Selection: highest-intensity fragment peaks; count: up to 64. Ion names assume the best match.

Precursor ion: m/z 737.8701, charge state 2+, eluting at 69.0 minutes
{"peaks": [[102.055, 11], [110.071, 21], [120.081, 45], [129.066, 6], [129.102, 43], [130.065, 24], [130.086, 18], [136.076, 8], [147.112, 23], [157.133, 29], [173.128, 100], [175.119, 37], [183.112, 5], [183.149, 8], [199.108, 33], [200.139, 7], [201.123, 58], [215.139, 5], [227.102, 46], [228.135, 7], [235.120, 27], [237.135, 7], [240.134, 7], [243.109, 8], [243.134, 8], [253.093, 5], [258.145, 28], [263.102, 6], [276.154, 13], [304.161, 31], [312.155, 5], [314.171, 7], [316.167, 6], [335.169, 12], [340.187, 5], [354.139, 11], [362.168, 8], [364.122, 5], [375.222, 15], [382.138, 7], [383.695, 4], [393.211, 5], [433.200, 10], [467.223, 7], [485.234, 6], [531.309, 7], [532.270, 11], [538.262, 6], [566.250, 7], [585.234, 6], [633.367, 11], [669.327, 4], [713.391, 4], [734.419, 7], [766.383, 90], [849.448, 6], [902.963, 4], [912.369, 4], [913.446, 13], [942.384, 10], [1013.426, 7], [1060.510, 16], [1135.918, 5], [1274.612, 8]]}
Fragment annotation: imm(E) 102.055 | imm(H) 110.071 | imm(F) 120.081 | a2 173.128 | y1 175.119 | b2-18 183.112 | b2 201.123 | internal PH 235.120 | internal HV 237.135 | internal DF 263.102 | y2 304.161 | internal VVD 314.171 | internal VDF 362.168 | y6^2+ 383.695 | y3 433.200 | y4 532.270 | y5 669.327 | y6 766.383 | y7 913.446 | y8 1060.510 | y10 1274.612
Hits:
1. TVVDFFPHVEER (prob. 0.99)
Mass error: +0.3 ppm
Intensity explained: 51%
Backbone bonds with an ion: 9 of 11
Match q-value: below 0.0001
Protein: Pseudouridine synthase (rluB, A0A0B6AHG8)
Residues: 83-94
Species: Priestia megaterium
Residues the ladder does not order: T1-V2, V3-D4

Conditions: The sample was prepared from Priestia megaterium NBRC 15308 = ATCC 14581. Sample details: strain: NBRC 15308 (ATCC 14581). Proteolysis: trypsin. Measured on Q Exactive.